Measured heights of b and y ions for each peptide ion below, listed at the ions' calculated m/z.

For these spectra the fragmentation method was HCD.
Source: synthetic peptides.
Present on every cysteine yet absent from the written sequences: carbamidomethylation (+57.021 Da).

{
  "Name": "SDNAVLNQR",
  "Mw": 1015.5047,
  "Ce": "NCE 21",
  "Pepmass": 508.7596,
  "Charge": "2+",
  "peaks": [[175.119,9,"y1"],[203.066,14,"b2"],[317.109,16,"b3"],[388.146,42,"b4"],[407.730,20,"y7^2"],[417.220,31,"y3"],[487.215,29,"b5"],[530.305,100,"y4"],[600.299,13,"b6"],[629.373,55,"y5"],[700.410,20,"y6"],[714.342,6,"b7"],[814.453,11,"y7"]]
}

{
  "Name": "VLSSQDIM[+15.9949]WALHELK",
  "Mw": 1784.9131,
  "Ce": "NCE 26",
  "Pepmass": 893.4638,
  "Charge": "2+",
  "peaks": [[147.113,17,"y1"],[213.160,38,"b2"],[260.197,38,"y2"],[300.192,16,"b3"],[389.239,31,"y3"],[526.298,55,"y4"],[630.309,16,"b6"],[639.382,36,"y5"],[710.420,26,"y6"],[743.872,32,"y12^2"],[787.388,100,"y13^2"],[843.930,18,"y14^2"],[896.499,33,"y7"],[1043.534,42,"y8"],[1156.618,12,"y9"],[1271.645,35,"y10"],[1399.704,12,"y11"],[1526.731,15,"b13"],[1573.768,16,"y13"]]
}

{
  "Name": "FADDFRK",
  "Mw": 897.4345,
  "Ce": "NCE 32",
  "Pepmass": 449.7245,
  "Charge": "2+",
  "peaks": [[147.113,2,"y1"],[219.113,30,"b2"],[283.158,6,"y4^2"],[303.214,4,"y2"],[334.140,4,"b3"],[340.672,11,"y5^2"],[376.190,27,"y6^2"],[449.167,2,"b4"],[450.282,94,"y3"],[565.309,35,"y4"],[680.336,100,"y5"],[751.373,86,"y6"]]
}

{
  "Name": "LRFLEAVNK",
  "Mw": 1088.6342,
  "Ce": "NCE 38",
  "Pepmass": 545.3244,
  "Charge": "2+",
  "peaks": [[147.113,25,"y1"],[216.134,1,"y4^2"],[261.156,41,"y2"],[270.192,9,"b2"],[330.197,3,"b5^2"],[360.224,3,"y3"],[365.716,1,"b6^2"],[417.261,5,"b3"],[431.261,3,"y4"],[530.345,11,"b4"],[560.304,2,"y5"],[659.388,72,"b5"],[673.388,1,"y6"],[730.425,100,"b6"],[820.456,2,"y7"],[829.493,37,"b7"],[943.536,17,"b8"]]
}

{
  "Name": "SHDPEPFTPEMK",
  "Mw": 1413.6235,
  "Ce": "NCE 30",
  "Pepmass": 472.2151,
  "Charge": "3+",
  "peaks": [[147.113,25,"y1"],[225.098,43,"b2"],[252.628,13,"y4^2"],[278.153,47,"y2"],[283.614,5,"b5^2"],[332.140,15,"b6^2"],[340.125,72,"b3"],[407.196,7,"y3"],[425.212,32,"y7^2"],[437.178,29,"b4"],[456.198,3,"b8^2"],[504.249,99,"y4"],[566.221,100,"b5"],[605.296,58,"y5"],[663.273,7,"b6"],[752.365,24,"y6"],[810.342,15,"b7"],[849.417,29,"y7"]]
}

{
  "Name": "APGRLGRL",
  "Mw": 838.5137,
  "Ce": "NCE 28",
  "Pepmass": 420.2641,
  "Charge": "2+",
  "peaks": [[132.102,20,"y1"],[169.097,23,"b2"],[307.708,10,"y5^2"],[336.219,18,"y6^2"],[345.224,23,"y3"],[354.717,100,"b7^2"],[382.220,19,"b4"],[384.746,31,"y7^2"],[458.309,31,"y4"]]
}

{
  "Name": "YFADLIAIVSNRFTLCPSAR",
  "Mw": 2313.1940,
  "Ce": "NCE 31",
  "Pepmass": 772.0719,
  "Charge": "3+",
  "peaks": [[175.119,5,"y1"],[311.139,26,"b2"],[382.176,5,"b3"],[430.241,3,"y4"],[497.203,13,"b4"],[610.287,6,"b5"],[611.311,3,"y10^2"],[654.828,11,"y11^2"],[704.362,18,"y12^2"],[723.371,3,"b6"],[760.904,26,"y13^2"],[796.422,74,"y14^2"],[852.964,53,"y15^2"],[909.506,23,"y16^2"],[967.020,36,"y17^2"],[1002.538,100,"y18^2"],[1076.073,17,"y19^2"]]
}

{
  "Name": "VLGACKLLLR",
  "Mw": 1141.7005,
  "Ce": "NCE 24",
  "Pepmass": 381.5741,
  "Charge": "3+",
  "peaks": [[175.119,4,"y1"],[213.160,7,"b2"],[270.181,1,"b3"],[288.203,5,"y2"],[321.737,1,"y5^2"],[401.287,9,"y3"],[401.752,15,"y6^2"],[437.271,6,"y7^2"],[465.781,100,"y8^2"],[514.371,15,"y4"],[522.323,57,"y9^2"],[642.466,10,"y5"],[802.497,6,"y6"],[873.534,1,"y7"],[930.555,1,"y8"]]
}

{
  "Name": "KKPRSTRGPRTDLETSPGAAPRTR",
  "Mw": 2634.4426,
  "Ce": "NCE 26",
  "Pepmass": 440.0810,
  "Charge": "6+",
  "peaks": [[129.102,14,"b2^2"],[175.119,4,"y1"],[275.828,46,"y8^3"],[276.167,12,"y2"],[300.682,2,"y5^2"],[336.201,2,"y6^2"],[364.712,31,"y7^2"],[413.238,100,"y8^2"],[419.230,3,"y12^3"],[456.754,4,"y9^2"],[460.932,5,"b12^3"],[498.627,4,"b13^3"],[507.278,4,"y10^2"],[541.641,11,"b14^3"],[543.289,3,"y15^3"],[575.324,18,"b15^3"],[604.334,15,"b16^3"],[628.341,9,"y12^2"]]
}

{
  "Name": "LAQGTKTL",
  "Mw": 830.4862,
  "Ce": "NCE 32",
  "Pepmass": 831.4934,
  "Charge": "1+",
  "peaks": [[185.128,27,"b2"],[313.187,34,"b3"],[361.245,64,"y3"],[370.208,25,"b4"],[471.256,29,"b5"],[519.314,51,"y5"],[599.351,30,"b6"],[700.399,100,"b7"]]
}

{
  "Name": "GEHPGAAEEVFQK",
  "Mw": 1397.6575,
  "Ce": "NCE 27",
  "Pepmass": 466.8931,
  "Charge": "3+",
  "peaks": [[147.113,25,"y1"],[187.071,4,"b2"],[211.624,4,"y3^2"],[261.158,13,"y4^2"],[275.124,5,"b6^2"],[275.171,24,"y2"],[310.643,19,"b7^2"],[324.130,24,"b3"],[325.679,2,"y5^2"],[375.164,16,"b8^2"],[390.200,2,"y6^2"],[422.240,100,"y3"],[439.686,12,"b9^2"],[461.237,6,"y8^2"],[478.204,7,"b5"],[489.220,2,"b10^2"],[521.308,65,"y4"],[538.275,4,"y10^2"],[549.242,72,"b6"],[606.804,3,"y11^2"],[620.279,80,"b7"],[650.351,66,"y5"],[749.321,37,"b8"],[779.393,22,"y6"],[878.364,32,"b9"],[977.432,4,"b10"]]
}

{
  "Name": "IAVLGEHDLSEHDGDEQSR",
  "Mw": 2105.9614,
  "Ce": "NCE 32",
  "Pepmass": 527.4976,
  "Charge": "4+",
  "peaks": [[175.119,14,"y1"],[185.128,63,"b2"],[284.197,15,"b3"],[390.210,10,"y3"],[472.197,31,"y8^2"],[508.882,20,"y13^3"],[519.252,56,"y4"],[570.903,49,"y15^3"],[608.598,100,"y16^3"],[641.621,60,"y17^3"],[665.300,57,"y18^3"],[694.290,22,"y12^2"],[762.819,31,"y13^2"],[806.328,35,"y7"],[855.851,72,"y15^2"],[912.393,41,"y16^2"],[1387.572,7,"y12"]]
}